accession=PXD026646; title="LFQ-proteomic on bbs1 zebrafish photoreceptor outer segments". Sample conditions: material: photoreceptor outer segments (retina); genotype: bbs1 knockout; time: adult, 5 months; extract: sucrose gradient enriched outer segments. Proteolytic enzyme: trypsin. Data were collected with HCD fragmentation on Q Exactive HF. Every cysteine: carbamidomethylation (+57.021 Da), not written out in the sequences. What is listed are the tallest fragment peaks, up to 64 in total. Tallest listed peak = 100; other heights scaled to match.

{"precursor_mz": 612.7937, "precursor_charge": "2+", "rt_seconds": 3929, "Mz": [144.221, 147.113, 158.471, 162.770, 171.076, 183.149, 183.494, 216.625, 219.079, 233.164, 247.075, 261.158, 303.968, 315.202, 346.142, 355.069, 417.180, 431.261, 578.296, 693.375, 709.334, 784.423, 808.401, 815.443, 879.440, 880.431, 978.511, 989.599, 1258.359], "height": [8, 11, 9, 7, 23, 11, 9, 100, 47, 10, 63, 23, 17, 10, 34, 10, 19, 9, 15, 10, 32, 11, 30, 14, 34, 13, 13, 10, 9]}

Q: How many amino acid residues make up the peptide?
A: A total of 11 residues.

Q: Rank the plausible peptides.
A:
- DMVAVMM(ox)AVNK [0.95]

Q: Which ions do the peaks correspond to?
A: 147.113 is y1, 219.079 is a2, 247.075 is b2, 261.158 is y2, 346.142 is b3, 417.180 is b4, 431.261 is y4, 578.296 is y5, 709.334 is y6, 808.401 is y7, 815.443 is y8-CH4SO, 879.440 is y8, 978.511 is y9

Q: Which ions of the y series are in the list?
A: y1, y2, y4, y5, y6, y7, y8 and y9.

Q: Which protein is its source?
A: Phosphodiesterase (pde6a, Q800E7), residues 188 to 198.

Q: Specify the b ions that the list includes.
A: b2, b3 and b4.

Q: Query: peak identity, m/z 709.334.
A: It is y6 at m/z 709.334: the last 6 residues (MMAVNK), charge 1+.